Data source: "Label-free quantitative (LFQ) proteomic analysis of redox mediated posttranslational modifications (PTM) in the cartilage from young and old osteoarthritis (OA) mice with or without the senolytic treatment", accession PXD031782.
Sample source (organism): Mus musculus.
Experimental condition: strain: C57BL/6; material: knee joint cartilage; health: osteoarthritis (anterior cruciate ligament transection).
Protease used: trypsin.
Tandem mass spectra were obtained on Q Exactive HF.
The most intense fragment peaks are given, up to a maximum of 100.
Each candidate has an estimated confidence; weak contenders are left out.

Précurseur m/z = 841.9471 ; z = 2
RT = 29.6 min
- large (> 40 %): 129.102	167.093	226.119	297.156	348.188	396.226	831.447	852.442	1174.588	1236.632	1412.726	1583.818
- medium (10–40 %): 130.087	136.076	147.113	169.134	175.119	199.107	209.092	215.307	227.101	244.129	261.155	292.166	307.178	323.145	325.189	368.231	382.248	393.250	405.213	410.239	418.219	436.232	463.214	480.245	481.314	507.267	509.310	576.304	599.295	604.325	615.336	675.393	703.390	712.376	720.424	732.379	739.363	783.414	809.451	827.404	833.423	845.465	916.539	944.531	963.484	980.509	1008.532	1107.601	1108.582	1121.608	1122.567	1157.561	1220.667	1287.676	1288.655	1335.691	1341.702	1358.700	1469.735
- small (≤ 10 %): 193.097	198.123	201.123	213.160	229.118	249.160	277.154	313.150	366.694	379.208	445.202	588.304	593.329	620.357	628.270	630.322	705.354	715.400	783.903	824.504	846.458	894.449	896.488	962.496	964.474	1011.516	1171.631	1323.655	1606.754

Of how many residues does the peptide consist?
14 residues.

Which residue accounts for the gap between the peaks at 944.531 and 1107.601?
The gap is 163.070, which matches tyrosine (Y), residue mass 163.063.

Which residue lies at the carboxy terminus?
K, lysine.

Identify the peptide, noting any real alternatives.
VPQAIH(+57.02)QLYLDSNK [90%]

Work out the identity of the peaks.
y1-18 (129.102) | y1-17 (130.087) | Y immonium (136.076) | y1 (147.113) | a2 (169.134) | int. PQ-28 (198.123) | int. LD-28 (201.123) | int. PQ (226.119) | int. LD (229.118) | y2-17 (244.129) | int. LY-28 (249.160) | y2 (261.155) | int. LY (277.154) | int. PQA (297.156) | b3-18 (307.178) | int. H(+57.02)Q (323.145) | b3 (325.189) | y3 (348.188) | a4 (368.231) | int. AIH(+57.02) (379.208) | b4 (396.226) | int. QLY (405.213) | int. PQAI (410.239) | y7-17^2 (418.219) | int. IH(+57.02)Q (436.232) | y4-18 (445.202) | y4 (463.214) | a5 (481.314) | int. QAIH(+57.02) (507.267) | b5 (509.310) | y5 (576.304) | int. H(+57.02)QLY (599.295) | a6 (675.393) | b6 (703.390) | int. PQAIH(+57.02)Q (732.379) | y6 (739.363) | y13-18^2 (783.414) | y13-17^2 (783.903) | b7 (831.447) | precursor-17^2 (833.423) | y7 (852.442) | a8 (916.539) | b8 (944.531) | y8-18 (962.496) | y8-17 (963.484) | y8 (980.509) | b9 (1107.601) | y9-17 (1157.561) | y9 (1174.588) | b10 (1220.667) | y10 (1287.676) | b11 (1335.691) | y11-17 (1341.702) | y11 (1358.700) | y12-17 (1469.735) | y13 (1583.818)